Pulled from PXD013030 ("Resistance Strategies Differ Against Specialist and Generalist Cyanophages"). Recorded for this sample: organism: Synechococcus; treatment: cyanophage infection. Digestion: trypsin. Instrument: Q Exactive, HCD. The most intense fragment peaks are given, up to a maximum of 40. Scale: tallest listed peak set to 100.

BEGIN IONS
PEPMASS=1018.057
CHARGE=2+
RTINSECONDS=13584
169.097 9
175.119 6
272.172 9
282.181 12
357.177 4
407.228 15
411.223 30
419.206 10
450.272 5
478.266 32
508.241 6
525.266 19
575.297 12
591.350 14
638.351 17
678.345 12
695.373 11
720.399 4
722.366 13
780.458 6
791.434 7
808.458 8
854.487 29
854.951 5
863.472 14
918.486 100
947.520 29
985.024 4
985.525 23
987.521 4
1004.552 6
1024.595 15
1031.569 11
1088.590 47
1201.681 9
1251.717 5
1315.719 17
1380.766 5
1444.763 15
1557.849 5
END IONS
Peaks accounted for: 175.12 is y1 +R; 272.17 is y2 +P; 419.21 is y3 +M[Oxidation]; 575.30 is y5 +GV; 722.37 is y6 +F; 918.49 is y8 +PV; 1031.57 is y9 +L; 1088.59 is y10 +G; 1201.68 is y11 +L; 1315.72 is y12 +N; 1444.76 is y13 +E; 1557.85 is y14 +L; 863.47 is y16^2+ +PA; 407.23 is b4; 478.27 is b5 +A; 591.35 is b6 +L; 720.40 is b7 +E; 947.52 is b9 +NL; 854.49 is y8-64; 1024.60 is y10-64; 1251.72 is y12-64; 1380.77 is y13-64; 854.95 is y16-17^2+; 987.52 is b10-17; 282.18 is a3; 450.27 is a5; 169.10 is int PA; 357.18 is int LEN; 411.22 is int PALE; 525.27 is int PALEN; 638.35 is int PALENL
Candidate: [Gln->pyro-Glu]-QVVPALENLGLPVFGVM[Oxidation]PR
Confidence: 99%
Chemical formula: C94H151N23O25S; Cleavages seen: 14 of 18; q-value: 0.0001; Precursor neutral mass: 2034.099 Da